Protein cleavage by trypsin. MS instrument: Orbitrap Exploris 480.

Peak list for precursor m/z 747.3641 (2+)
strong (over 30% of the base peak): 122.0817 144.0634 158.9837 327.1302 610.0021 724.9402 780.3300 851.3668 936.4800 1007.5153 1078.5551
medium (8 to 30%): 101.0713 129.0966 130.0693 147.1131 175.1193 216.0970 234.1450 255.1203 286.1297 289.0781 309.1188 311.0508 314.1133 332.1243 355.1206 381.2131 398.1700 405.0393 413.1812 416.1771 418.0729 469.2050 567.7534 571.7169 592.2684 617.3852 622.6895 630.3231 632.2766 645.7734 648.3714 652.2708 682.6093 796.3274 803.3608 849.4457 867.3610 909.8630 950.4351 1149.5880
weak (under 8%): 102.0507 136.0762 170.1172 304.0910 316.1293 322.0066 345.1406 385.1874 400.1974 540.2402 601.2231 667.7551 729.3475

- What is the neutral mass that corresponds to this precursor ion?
  Applying (m/z − 1.00728) × 2 yields 1492.714 Da.

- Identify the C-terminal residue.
  Residue: lysine (K).

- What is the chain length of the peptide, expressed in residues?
  15 amino acid residues.

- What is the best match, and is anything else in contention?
  ESQAAASSNGPIFSK, 0.99

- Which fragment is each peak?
    101.0713 imm(Q)
  147.1131 y1
  234.1450 y2
  327.1302 b3-H2O
  345.1406 b3
  381.2131 y3
  398.1700 b4-H2O
  416.1771 b4
  469.2050 b5-H2O
  540.2402 b6-H2O
  630.3231 y13-H2O++
  648.3714 y6
  849.4457 y8
  936.4800 y9
  1007.5153 y10
  1078.5551 y11
  1149.5880 y12